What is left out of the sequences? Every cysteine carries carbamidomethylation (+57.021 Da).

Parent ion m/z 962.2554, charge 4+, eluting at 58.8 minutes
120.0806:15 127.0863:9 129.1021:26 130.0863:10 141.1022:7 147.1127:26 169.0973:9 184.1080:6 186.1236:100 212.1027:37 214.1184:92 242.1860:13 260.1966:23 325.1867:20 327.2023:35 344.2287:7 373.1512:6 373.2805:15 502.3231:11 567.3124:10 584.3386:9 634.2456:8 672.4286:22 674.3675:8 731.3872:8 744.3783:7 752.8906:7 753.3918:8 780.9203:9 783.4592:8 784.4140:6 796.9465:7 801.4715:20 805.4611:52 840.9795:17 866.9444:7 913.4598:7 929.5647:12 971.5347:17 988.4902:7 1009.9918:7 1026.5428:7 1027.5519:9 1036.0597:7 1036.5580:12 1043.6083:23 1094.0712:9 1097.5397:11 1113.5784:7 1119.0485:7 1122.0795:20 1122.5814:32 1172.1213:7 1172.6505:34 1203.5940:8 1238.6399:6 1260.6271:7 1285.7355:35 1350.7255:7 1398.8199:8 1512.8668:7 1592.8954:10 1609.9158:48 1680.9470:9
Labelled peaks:
m/z 186.1236: a2
m/z 214.1184: b2
m/z 805.4611: y14^2
m/z 1609.9158: y14
m/z 212.1027: internal PN
m/z 327.2023: b3
m/z 1285.7355: y11
m/z 1172.6505: y10
m/z 1122.5814: y21^2 13C
m/z 129.1021: y1-H2O
m/z 147.1127: y1
m/z 260.1966: y2
m/z 1043.6083: y9
m/z 672.4286: y6
m/z 1122.0795: y21^2
m/z 801.4715: y7
m/z 325.1867: internal PNI
m/z 971.5347: y18^2
m/z 840.9795: y15^2
m/z 373.2805: y3
m/z 120.0806: imm(F)
m/z 242.1860: y2-H2O
m/z 1036.5580: y19^2 13C
m/z 929.5647: y8
m/z 502.3231: y4
m/z 1592.8954: y14-NH3
m/z 567.3124: b5-NH3
m/z 130.0863: y1-NH3
m/z 1027.5519: y19-NH3^2
m/z 584.3386: b5
m/z 169.0973: internal AP
m/z 1680.9470: y15
m/z 1398.8199: y12
m/z 753.3918: b13^2 13C
m/z 783.4592: y7-H2O
m/z 1512.8668: y13
m/z 796.9465: y14-NH3^2
m/z 752.8906: b13^2
m/z 141.1022: internal AP-CO
m/z 1036.0597: y19^2
m/z 744.3783: b13-NH3^2
m/z 1009.9918: b19^2
m/z 1119.0485: b21^2
m/z 184.1080: internal PN-CO
Top candidate: NVIKEKYGK(+43.01)DATNVGDEGGFAPNILENKEGLELLK, probability 0.35; or NVIKEK(+43.01)YGKDATNVGDEGGFAPNILENKEGLELLK, probability 0.35; or (+43.01)-NVIKEKYGKDATNVGDEGGFAPNILENKEGLELLK, probability 0.30
The doubt is over which residue is modified.
Neutral mass: 3844.992 Da

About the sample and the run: The sample was taken from Homo sapiens. Sample conditions: clinical group: histologically normal; time: fetal; material: ovary; extract: basic reversed-phase peptide fractionation; method: basic reversed-phase fractionation, LTQ Orbitrap Elite; fraction: 23. The peptides result from digestion with trypsin. Note that fragmentation was by HCD.